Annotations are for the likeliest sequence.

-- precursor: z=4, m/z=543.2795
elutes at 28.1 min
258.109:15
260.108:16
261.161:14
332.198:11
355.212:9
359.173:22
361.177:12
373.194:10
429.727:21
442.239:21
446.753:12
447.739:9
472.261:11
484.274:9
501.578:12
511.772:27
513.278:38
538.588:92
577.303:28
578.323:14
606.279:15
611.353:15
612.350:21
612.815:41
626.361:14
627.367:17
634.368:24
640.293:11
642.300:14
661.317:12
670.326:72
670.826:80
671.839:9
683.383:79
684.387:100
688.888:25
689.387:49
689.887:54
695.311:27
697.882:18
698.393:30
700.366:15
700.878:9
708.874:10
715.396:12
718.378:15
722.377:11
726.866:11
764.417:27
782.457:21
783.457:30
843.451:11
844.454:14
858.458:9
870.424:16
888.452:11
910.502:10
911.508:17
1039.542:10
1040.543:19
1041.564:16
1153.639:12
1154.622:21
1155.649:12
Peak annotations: 511.77 y8++ | 577.30 y9++ | 612.82 y10++ | 670.33 y11++ | 726.87 y12++ | 870.42 y15++ | 261.16 b2 | 332.20 b3 | 718.38 b7 | 661.32 y11-H2O++ | 700.37 b7-H2O | 670.83 y11++ M+1
Peptide: IFAVADTLDAMTSDRPYRK, probable
Theoretical neutral mass: 2169.0888 Da | Precursor mass error: +0.0 ppm | Explained intensity: 23% | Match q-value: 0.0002 | Protein: Response regulator (MXAN_4232, Q1D4L6) | Precursor neutral mass: 2169.089 Da | Order not fixed by the main ion series: I1-F2, A5-T7, T12-K19
Likely interfering peptide: VMQLLEQVGLASHAK (3+, m/z 541.97): 355.21 y3 | 359.17 b3 | 442.24 y4 | 472.26 b4 | 513.28 y5 | 626.36 y6 | 683.38 y7 | 782.46 y8

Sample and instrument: Organism(s): Myxococcus xanthus DK 1622. Sample details: strain: DK1622 background; material: cells. Protease for the digest: trypsin. MS/MS on Orbitrap Exploris 480, fragmentation by HCD.